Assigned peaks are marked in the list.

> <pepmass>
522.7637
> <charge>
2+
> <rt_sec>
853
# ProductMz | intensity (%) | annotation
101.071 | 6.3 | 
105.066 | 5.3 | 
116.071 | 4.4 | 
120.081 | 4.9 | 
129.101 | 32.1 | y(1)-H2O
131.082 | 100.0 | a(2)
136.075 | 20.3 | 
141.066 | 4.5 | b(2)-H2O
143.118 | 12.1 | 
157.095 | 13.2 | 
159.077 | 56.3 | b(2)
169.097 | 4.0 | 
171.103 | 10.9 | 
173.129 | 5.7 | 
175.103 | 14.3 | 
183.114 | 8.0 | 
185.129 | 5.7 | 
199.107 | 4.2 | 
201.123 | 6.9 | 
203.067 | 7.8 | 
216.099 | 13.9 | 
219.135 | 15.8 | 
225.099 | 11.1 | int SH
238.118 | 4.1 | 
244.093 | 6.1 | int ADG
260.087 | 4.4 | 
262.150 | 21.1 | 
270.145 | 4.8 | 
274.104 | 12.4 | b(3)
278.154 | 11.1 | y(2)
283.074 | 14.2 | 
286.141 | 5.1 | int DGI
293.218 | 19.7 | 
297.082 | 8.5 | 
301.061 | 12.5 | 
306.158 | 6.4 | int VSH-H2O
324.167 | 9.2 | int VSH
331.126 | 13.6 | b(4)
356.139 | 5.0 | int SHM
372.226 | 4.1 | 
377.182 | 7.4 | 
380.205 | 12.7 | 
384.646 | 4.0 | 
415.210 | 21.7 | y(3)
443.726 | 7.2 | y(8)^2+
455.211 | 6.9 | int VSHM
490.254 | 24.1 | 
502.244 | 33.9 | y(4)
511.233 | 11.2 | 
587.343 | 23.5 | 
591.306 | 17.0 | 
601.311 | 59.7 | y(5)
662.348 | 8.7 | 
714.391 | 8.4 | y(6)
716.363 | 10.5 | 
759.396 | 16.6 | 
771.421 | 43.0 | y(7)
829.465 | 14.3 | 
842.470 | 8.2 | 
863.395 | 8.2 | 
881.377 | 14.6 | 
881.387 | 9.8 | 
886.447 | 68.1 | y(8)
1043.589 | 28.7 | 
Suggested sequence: SADGIVSHMK - 90%
Cleavages seen: 7 of 9; From protein: Protein disulfide-isomerase (PDIA3, A0AAD8FWS8); Location: 115-124; Precursor neutral mass: 1043.513 Da; Residues whose order the peaks leave open: S1-A2, M9-K10

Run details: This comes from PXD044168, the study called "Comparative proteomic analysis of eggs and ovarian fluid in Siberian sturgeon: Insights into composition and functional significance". The material is from Acipenser baerii. Protease for the digest: trypsin. Instrument | Orbitrap Exploris 480.